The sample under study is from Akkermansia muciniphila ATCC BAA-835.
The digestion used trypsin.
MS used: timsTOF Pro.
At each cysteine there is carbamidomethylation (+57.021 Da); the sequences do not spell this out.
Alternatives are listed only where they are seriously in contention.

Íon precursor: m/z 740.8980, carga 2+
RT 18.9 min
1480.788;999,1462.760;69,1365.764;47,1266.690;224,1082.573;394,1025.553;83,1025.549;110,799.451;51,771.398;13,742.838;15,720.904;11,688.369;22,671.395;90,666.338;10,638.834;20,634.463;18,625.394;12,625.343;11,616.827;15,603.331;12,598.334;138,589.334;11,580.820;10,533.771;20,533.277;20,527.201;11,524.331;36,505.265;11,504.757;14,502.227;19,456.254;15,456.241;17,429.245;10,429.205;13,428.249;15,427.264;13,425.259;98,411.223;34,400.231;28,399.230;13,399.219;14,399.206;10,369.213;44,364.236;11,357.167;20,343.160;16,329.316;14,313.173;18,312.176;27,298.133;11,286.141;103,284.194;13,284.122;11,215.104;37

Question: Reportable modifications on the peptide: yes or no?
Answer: The answer is no.

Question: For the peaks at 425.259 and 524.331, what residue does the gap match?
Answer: gap=99.072; residue=valine (V); residue mass=99.068

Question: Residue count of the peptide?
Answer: Its length is 13 residues.

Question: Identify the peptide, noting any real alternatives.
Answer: DVALGPEQFVLHR (near certain, 99%)

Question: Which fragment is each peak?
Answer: 215.104 [b2], 284.122 [int(GPE)], 284.194 [int(VAL)], 286.141 [b3], 312.176 [y2], 399.219 [b4], 400.231 [y6(2+)], 425.259 [y3], 428.249 [a5], 456.241 [b5], 502.227 [int(PEQF)], 504.757 [y8-17(2+)], 524.331 [y4], 533.277 [y9-17(2+)], 589.334 [y10-18(2+)], 598.334 [y10(2+)], 625.343 [y11-17(2+)], 671.395 [y5], 799.451 [y6], 1025.553 [y8], 1082.573 [y9], 1266.690 [y11], 1365.764 [y12], 1480.788 [precursor]

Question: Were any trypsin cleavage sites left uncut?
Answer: Missed sites: 0.